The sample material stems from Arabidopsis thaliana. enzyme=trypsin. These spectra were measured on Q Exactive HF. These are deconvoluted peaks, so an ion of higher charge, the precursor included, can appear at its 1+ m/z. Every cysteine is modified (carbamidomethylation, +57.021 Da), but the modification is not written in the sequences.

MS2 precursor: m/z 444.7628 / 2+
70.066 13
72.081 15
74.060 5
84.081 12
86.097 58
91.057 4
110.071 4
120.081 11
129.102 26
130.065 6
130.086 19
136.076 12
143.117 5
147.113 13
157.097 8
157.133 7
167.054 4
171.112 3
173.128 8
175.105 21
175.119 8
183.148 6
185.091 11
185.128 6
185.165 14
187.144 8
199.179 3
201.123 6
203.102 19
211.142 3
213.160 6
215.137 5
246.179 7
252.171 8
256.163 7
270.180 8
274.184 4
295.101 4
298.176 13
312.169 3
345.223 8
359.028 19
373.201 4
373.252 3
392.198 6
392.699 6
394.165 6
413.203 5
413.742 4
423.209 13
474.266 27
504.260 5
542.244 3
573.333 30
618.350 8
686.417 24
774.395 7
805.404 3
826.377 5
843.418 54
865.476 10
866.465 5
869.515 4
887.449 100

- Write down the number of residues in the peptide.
  It contains 8 residues.

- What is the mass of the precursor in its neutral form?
  The calculation (m/z − 1.00728) × 2 returns 887.511 Da.

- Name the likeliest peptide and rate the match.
  TTLVELGR
Confidence in the match: confident, 99%

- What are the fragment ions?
  Imm-V	72.081
a1	74.060
Imm-L/I	86.097
a2	175.105
y1	175.119
b2-H2O	185.091
b2	203.102
b3-H2O	298.176
y3	345.223
y4	474.266
y5	573.333
y6	686.417

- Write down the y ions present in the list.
  y1, y3, y4, y5 and y6.

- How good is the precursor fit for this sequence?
  Taking 444.7611 as the calculated m/z, the error equals +3.8 ppm.